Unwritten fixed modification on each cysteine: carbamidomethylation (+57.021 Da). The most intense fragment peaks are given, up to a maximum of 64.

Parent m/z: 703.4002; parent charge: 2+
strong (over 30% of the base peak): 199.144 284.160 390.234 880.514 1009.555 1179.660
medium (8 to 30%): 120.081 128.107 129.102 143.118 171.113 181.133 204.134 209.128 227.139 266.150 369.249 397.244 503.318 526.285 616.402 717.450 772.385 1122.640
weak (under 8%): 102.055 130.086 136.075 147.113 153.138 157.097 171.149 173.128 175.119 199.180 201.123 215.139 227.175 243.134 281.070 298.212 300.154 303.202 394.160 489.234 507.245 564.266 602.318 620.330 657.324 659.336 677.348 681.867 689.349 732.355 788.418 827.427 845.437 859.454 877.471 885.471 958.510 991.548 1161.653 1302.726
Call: (ac)-ALGIEYTIISVGK
Assignment confidence: leaning
Neutral mass: 1404.786 Da
Fragment annotation: 102.055 (immonium E); 129.102 (y_1-H2O); 130.086 (y_1-NH3); 136.075 (immonium Y); 143.118 (internal LG-CO); 147.113 (y_1); 157.097 (internal VG); 171.113 (internal LG); 173.128 (internal IS-CO); 199.144 (a_2); 199.180 (internal II-CO); 201.123 (internal IS); 204.134 (y_2); 209.128 (b_2-H2O); 215.139 (internal TI); 227.139 (b_2); 227.175 (internal II); 243.134 (internal IE); 266.150 (b_3-H2O); 284.160 (b_3); 300.154 (internal GIE); 303.202 (y_3); 369.249 (a_4); 390.234 (y_4); 394.160 (internal EYT); 397.244 (b_4); 503.318 (y_5); 507.245 (internal IEYT); 526.285 (b_5); 616.402 (y_6); 689.349 (b_6); 717.450 (y_7); 772.385 (b_7-H2O); 880.514 (y_8); 885.471 (b_8-H2O); 991.548 (y_9-H2O); 1009.555 (y_9); 1122.640 (y_10); 1161.653 (y_11-H2O); 1179.660 (y_11)

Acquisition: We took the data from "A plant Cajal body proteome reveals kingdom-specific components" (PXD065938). Organism(s): Nicotiana benthamiana. Conditions of this sample: material: leaf nuclear fractions and isolated Cajal bodies; extract: fluorescence-activated sorted nuclei and particles, crosslink reversed; method: label-free, Orbitrap Exploris 480, top20 HCD; pooled peak list. Digestion was done with trypsin. Fragment peaks have been charge-reduced to 1+ wherever their charge could be determined.